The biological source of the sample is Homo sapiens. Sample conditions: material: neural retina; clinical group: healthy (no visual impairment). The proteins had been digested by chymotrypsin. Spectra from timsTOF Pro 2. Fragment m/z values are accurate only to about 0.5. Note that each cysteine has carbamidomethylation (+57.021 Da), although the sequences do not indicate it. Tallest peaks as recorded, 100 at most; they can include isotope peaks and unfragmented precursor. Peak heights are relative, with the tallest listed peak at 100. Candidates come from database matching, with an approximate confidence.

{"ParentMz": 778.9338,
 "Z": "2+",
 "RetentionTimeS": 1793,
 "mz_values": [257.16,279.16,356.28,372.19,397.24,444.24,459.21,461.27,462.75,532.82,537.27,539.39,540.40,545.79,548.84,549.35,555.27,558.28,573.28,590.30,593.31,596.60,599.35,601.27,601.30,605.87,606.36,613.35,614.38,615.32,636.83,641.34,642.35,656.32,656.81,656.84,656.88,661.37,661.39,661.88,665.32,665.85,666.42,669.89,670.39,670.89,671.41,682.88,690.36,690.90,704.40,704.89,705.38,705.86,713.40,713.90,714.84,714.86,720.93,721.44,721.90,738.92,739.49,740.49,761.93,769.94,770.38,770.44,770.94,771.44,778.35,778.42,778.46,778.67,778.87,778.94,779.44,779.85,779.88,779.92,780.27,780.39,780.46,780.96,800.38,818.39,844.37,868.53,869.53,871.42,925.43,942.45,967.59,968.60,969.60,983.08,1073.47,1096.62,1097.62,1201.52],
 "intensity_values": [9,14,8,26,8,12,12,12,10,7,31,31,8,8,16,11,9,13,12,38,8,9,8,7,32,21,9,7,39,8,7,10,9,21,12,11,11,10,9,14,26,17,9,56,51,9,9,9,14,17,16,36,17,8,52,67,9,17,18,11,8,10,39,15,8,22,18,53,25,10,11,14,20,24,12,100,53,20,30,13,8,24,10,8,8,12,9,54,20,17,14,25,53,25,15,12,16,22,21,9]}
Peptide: VVRIASLEVENQSL
Certainty: secure, 99%
Molecular formula: C67H117N19O23 | Error: -2.5 ppm | Explained intensity: 27% | Bond coverage: 8 of 13 | From protein: Elongation factor 1-delta (EEF1D, P29692) | Position in protein: 81-94 | Taxon: Homo sapiens | Residues the ladder does not order: V1-A5, S6-L7
Explained peaks: 444.24 y4-NH3, 461.27 y4, 539.39 b5, 540.40 b5 isotope, 573.28 y5-NH3, 590.30 y5, 605.87 b11^2, 669.89 b12^2, 713.40 b13^2, 721.44 b7-H2O, 739.49 b7, 740.49 b7 isotope, 769.94 prec-H2O^2, 800.38 y7-H2O, 818.39 y7, 868.53 b8, 869.53 b8 isotope, 967.59 b9, 968.60 b9 isotope, 1096.62 b10